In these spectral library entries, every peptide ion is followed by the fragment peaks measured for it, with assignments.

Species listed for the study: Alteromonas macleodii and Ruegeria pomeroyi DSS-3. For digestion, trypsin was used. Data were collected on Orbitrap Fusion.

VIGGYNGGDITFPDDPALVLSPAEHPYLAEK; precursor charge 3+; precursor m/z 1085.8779
169.097/27 (internal-PA)
185.128/22 (internal-AL)
185.164/38 (a2+)
213.159/21 (b2+)
278.113/17 (internal-YN)
282.181/29 (internal-PAL)
298.212/22
327.202/10 (b4+)
328.113/74 (internal-PDD)
344.120/11 (internal-NGGD)
347.192/18 (y3+)
377.182/12
381.248/20 (internal-PALV)
392.156/9 (internal-GGYN)
425.166/10 (internal-PDDP)
460.275/10 (y4+)
462.271/10
475.181/16 (internal-FPDD)
494.332/9 (internal-PALVL)
496.203/54 (internal-PDDPA)
559.290/8
577.795/26 (y10++)
581.288/9
604.202/9
609.286/32 (internal-PDDPAL)
621.310/15 (y11++)
708.355/21
717.283/10
720.392/70 (y6+)
808.397/9
816.354/10 (b9-NH3+)
821.440/9
833.375/13 (b9+)
839.434/9 (y7-H2O+)
857.445/24 (y7+)
867.972/10 (y16++)
868.486/9
875.399/24
879.429/9
946.450/16
986.497/12 (y8+)
1008.490/10
1029.490/9 (b11-H2O+)
1031.524/21 (y19++)
1047.501/9 (b11+)
1048.511/10 (b11+ iso1)
1105.064/8 (y20++)
1154.582/100 (y10+)
1159.565/9
1176.566/16 (b12-H2O+)
1177.560/17 (b12-NH3+)
1194.578/27 (b12+)
1241.615/79 (y11+)
1354.700/69 (y12+)
1384.706/10
1453.767/39 (y13+)
1479.218/9
1522.687/9
1566.865/11
1567.875/12
1734.939/24 (y16+)
1735.941/28 (y16+ iso1)
2062.070/15
2063.051/21
P(correct): 99%

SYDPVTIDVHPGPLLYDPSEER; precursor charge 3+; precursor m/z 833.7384
160.075/3
169.133/27 (internal-PV-CO)
175.119/7 (y1+)
178.086/6
185.092/6 (internal-PS)
197.128/13 (internal-PV)
213.086/8 (internal-DP)
223.107/100 (a2+)
235.119/5 (internal-HP)
237.134/5 (internal-VH)
251.102/26 (b2+)
279.097/11 (internal-YD)
280.165/5 (internal-PVT-H2O)
294.144/4
298.175/8 (internal-PVT)
304.161/11 (y2+)
312.154/7 (internal-DPV)
330.165/6 (internal-TID)
352.160/6 (internal-DVH)
365.217/3 (internal-PGPL)
366.128/20 (b3+)
395.191/5
413.202/3 (internal-DPVT)
429.234/3 (internal-VTID)
463.181/3 (b4+)
465.245/3 (internal-IDVH)
478.302/4 (internal-PGPLL)
508.275/4
526.287/9 (internal-PVTID)
538.297/5
566.292/9
617.287/96 (y5+)
625.354/4 (internal-PVTIDV)
686.839/13 (y12++)
712.365/4
732.313/5 (y6+)
734.422/4
744.401/3
746.362/4 (y13-H2O++)
755.368/4 (y13++)
756.387/10
762.412/11
804.902/6 (y14++)
805.404/7 (y14++ iso1)
862.415/5 (y15++)
877.439/4
895.375/10 (y7+)
918.958/5 (y16++)
919.458/7 (y16++ iso1)
969.482/18 (y17++)
969.983/25 (y17++ iso1)
995.993/6
1008.461/6 (y8+)
1019.018/5 (y18++)
1019.519/7 (y18++ iso1)
1067.543/15 (y19++)
1125.056/4 (y20++)
1125.557/7 (y20++ iso1)
1218.596/6 (y10+)
1275.620/8 (y11+)
1321.677/7
1372.672/59 (y12+)
1509.730/6 (y13+)
1517.798/8
P(correct): 99%

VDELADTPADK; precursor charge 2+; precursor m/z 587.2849
158.093/2
159.091/8
159.113/3
169.097/29 (internal-PA)
170.092/8
175.119/11
185.129/3 (internal-LA)
187.071/3 (internal-AD)
187.091/3
187.108/39 (a2+)
197.128/9
199.108/2 (internal-TP)
215.103/83 (b2+)
215.137/16 (internal-EL-CO)
217.081/10 (internal-DT)
218.097/12
225.124/2 (internal-EL-H2O)
226.118/2
243.134/8 (internal-EL)
244.130/4 (y2-H2O+)
245.077/39 (internal-DE)
246.091/17
246.156/3
262.139/20 (y2+)
284.124/25 (internal-PAD)
285.132/6
288.120/2 (internal-ADT)
288.203/3
303.179/5
316.151/8 (a3+)
326.133/3 (b3-H2O+)
333.176/10 (y3+)
342.182/12
344.145/51 (b3+)
345.156/15
358.161/18 (internal-DEL)
362.162/4
385.171/5 (internal-ADTP)
411.224/9
412.221/11 (y4-H2O+)
415.717/3 (y8++)
429.194/4
430.230/100 (y4+)
457.229/3 (b4+)
472.325/2
475.262/9
487.249/3
489.237/3
512.237/6
513.265/6 (y5-H2O+)
531.277/50 (y5+)
546.298/22
628.294/7 (y6-H2O+)
646.304/37 (y6+)
683.359/17
699.330/9 (y7-H2O+)
717.341/75 (y7+)
830.426/55 (y8+)
832.421/2
929.493/8
941.454/7 (y9-H2O+)
959.470/17 (y9+)
1074.493/27 (y10+)
1126.006/2
P(correct): 99%